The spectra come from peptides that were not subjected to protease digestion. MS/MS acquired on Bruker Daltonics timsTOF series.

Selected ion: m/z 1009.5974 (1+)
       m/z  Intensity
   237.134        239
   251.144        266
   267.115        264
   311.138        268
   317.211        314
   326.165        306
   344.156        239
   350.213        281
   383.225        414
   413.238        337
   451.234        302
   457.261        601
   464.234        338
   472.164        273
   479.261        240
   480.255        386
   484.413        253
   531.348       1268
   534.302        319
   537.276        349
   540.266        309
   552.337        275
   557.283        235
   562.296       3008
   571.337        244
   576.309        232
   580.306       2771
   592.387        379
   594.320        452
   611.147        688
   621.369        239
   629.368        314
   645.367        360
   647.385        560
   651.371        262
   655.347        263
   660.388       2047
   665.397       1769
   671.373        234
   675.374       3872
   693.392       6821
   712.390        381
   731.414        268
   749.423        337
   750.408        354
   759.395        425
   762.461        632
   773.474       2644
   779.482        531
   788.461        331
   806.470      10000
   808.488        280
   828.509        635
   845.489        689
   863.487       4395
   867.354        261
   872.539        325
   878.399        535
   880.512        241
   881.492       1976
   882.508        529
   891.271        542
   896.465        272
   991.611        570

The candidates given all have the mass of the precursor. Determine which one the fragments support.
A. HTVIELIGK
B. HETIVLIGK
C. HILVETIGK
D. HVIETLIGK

D, i.e. HVIETLIGK.

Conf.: near certain, 99%
Assigned peaks: 806.47 = b(7); 693.39 = b(6); 863.49 = b(8); 675.37 = b(6)-H2O; 562.30 = b(5)-H2O; 580.31 = b(5); 773.47 = y(7); 660.39 = y(6); 665.40 = a(6); 531.35 = y(5); 845.49 = b(8)-H2O; 457.26 = int. IETL; 788.46 = b(7)-H2O; 872.54 = y(8); 317.21 = y(3); 350.21 = b(3); 479.26 = b(4); 237.13 = b(2)